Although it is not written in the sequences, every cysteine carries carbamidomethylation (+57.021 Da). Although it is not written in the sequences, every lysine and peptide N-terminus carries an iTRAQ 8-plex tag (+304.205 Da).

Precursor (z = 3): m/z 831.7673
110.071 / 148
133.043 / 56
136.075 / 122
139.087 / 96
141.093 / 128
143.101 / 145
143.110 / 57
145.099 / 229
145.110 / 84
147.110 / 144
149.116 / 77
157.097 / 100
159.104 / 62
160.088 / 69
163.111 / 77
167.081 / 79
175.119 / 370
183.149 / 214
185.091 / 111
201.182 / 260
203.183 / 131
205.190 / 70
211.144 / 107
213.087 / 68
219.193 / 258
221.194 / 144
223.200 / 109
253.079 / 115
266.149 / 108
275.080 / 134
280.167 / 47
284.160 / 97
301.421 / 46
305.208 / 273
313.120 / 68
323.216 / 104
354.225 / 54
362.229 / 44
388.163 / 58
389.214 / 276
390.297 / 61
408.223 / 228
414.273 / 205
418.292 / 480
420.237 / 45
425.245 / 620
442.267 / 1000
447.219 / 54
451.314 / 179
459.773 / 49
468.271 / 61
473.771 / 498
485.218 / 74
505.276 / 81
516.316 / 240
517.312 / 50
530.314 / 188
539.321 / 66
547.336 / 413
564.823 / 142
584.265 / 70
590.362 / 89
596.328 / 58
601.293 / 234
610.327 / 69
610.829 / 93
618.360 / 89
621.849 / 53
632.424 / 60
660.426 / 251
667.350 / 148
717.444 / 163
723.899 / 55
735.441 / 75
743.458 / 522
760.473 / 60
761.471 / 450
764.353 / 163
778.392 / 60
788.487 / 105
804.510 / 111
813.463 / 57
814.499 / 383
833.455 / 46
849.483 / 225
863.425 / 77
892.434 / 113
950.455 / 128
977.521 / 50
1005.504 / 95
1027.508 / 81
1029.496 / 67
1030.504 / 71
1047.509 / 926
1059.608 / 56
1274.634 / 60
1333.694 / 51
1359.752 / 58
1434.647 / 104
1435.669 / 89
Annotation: b1 442.267, y9 1047.509, b5^2 425.245, b6^2 473.771, y1 175.119, y3 389.214, y5 601.293, internal PPVN 408.223, b5 849.483, internal PI-28 183.149, a1 414.273, b7^2 530.314, y6 764.353, b9^2 667.350, immonium H 110.071, internal CN 275.080, y8 950.455, immonium Y 136.075, internal PS 185.091, internal PSV-18 266.149, internal PI 211.144, y12 1434.647, internal PS-28 157.097, internal PSV 284.160, b8^2 M+1 610.829, b3-18 618.360, internal PPVNP 505.276, internal PS-18 167.081, y7 863.425, b4 735.441, internal NPIC 485.218, y9-18 M+1 1030.504, y5-17 584.265, b8^2 610.327, internal PD 213.087, y9-18 1029.496, b2 539.321, y11 1274.634, internal ICN 388.163, immonium C(cam) 133.043, b7 1059.608, b10^2 723.899, internal PSVY 447.219, b9 1333.694
Candidates:
* HPPVNPICNLPSVYPDVDR (prob. 0.99)
Elemental formula: C104[13C]7H173N30[15N]O32S
Calculated monoisotopic mass: 2492.2789 Da
Neutral mass: 2492.280 Da

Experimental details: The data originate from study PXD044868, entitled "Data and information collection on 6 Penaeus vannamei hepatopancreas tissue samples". organism=Penaeus vannamei. Proteolytic enzyme: trypsin. Acquisition instrument: Q Exactive HF.